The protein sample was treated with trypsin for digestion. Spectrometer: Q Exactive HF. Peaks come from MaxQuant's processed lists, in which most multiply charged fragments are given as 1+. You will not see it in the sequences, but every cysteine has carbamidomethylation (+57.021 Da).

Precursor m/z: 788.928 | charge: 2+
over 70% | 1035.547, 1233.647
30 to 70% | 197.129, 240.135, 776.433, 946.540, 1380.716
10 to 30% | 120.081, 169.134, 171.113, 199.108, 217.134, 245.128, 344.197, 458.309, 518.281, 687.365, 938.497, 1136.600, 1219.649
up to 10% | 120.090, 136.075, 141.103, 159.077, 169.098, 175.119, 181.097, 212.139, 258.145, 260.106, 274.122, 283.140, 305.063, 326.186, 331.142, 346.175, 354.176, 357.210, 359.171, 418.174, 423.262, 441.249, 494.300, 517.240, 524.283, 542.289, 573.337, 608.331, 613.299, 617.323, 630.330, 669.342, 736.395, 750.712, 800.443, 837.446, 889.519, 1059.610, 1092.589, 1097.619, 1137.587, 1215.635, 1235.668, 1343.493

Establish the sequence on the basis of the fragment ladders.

The precursor is at m/z 788.928, its charge is 2+, and its neutral mass is 1575.841 Da.

The y ladder begins at 19.018 (water plus a proton) and is read from the C-terminus:
y1 175.119: +156.101 = R
y? 458.309: +283.190 = a gap, not read here
y? 573.337: +115.028 = D
y? 736.395: +163.058 = Y
y? 837.446: +101.051 = T
y? 938.497: +101.051 = T
y? 1035.547: +97.050 = P
y? 1136.600: +101.053 = T
y? 1233.647: +97.047 = P
y? 1380.716: +147.069 = F
From the final y ion to the whole peptide (MH+): 196.13 = perhaps P + V (order unknown)

b series, read from the N-terminus, starting from a proton (1.007):
b2 197.129: +196.122 = perhaps P + V (order unknown)
b3 344.197: +147.068 = F
b4 441.249: +97.052 = P

The steps fix (196.122 Da)FPTPTTYD(283.190 Da)R, where a mass stands for residues that they leave open.

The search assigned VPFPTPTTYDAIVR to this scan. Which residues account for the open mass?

- VP: calculated 196.121, observed 196.122
- AIV: calculated 283.190, observed 283.190
Its calculated mass is 1575.830 Da, and the precursor gives 1575.841.

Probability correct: 90%
Fragment matches: imm(F) 120.08; imm(Y) 136.08; a2 169.13; internal-PT-CO 171.11; y1 175.12; internal-PT-H2O 181.10; b2 197.13; internal-PT 199.11; internal-PF-CO 217.13; internal-PF 245.13; b3-H2O 326.19; b3 344.20; internal-FPT 346.18; b4 441.25; y4 458.31; y9++ 518.28; b5-H2O 524.28; y5 573.34; y11++ 617.32; y6 736.40; y7 837.45; y8 938.50; y9 1035.55; y10 1136.60; y11-H2O 1215.64; y11 1233.65; y12 1380.72